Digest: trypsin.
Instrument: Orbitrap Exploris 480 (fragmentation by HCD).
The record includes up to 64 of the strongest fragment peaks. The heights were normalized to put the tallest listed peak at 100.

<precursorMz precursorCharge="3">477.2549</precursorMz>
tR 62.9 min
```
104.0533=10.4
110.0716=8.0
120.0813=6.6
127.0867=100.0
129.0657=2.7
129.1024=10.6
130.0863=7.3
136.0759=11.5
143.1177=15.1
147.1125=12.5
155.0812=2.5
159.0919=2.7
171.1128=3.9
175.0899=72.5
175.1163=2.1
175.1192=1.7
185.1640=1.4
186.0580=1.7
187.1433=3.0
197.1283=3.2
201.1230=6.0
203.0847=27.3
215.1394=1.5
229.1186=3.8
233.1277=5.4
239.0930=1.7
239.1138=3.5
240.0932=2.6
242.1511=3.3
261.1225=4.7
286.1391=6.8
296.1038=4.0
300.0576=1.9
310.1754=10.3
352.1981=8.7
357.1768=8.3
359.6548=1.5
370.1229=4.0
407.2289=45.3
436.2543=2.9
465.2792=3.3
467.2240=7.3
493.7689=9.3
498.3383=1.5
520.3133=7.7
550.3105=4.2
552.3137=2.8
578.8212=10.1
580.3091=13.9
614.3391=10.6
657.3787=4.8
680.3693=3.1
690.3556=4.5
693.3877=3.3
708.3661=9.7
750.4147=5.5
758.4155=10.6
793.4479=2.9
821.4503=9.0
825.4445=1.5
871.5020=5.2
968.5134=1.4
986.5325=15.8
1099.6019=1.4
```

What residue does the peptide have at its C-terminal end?
Lysine, i.e. K.

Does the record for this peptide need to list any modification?
No reportable modification.

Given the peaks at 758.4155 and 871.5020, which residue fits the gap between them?
Observed 113.0865, residue mass 113.0841, matched to leucine or isoleucine (L/I).

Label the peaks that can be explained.
147.1125 [y1], 310.1754 [y2], 407.2289 [y3], 520.3133 [y4], 758.4155 [y6], 871.5020 [y7], 436.2543 [y7 2+], 986.5325 [y8], 493.7689 [y8 2+], 550.3105 [y9 2+], 578.8212 [y10 2+], 614.3391 [y11 2+], 203.0847 [b2], 129.1024 [y1-H2O], 130.0863 [y1-NH3], 968.5134 [y8-H2O], 175.0899 [a2], 129.0657 [int. AG], 143.1177 [int. GI-CO], 171.1128 [int. GI], 187.1433 [int. LT-CO], 197.1283 [int. LT-H2O], 201.1230 [int. ID-CO], 215.1394 [int. LT], 229.1186 [int. ID], 233.1277 [int. PY-CO], 239.1138 [int. TH], 242.1511 [int. AGI], 261.1225 [int. PY], 286.1391 [int. GID], 352.1981 [int. LTH], 357.1768 [int. AGID], 465.2792 [int. LTHI], 467.2240 [int. DLTH], 104.0533 [immonium M], 110.0716 [immonium H], 136.0759 [immonium Y]

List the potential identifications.
  AMAGIDLTHIPYK (99%)

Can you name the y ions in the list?
y1, y2, y3, y4, y6, y7, y8, y9, y10 and y11.